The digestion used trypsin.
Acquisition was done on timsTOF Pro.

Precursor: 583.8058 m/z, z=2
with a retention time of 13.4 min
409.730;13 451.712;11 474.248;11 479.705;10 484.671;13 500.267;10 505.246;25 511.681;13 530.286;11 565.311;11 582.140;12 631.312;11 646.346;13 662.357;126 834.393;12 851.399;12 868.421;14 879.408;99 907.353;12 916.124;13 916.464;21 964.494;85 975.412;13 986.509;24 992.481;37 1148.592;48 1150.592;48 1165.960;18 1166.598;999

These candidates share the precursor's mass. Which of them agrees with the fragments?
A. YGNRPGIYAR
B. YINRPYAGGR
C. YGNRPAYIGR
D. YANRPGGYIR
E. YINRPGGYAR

D. Matched b and y ions stand at 1 for A, 1 for B, 1 for C, 6 for D and 1 for E.

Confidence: very high, 99%
Annotated peaks: parent at 1166.598; y6 at 662.357; b8 at 879.408; a9 at 964.494; b9 at 992.481; b4 at 505.246; y9-NH3 at 986.509; y7^2 at 409.730; y5 at 565.311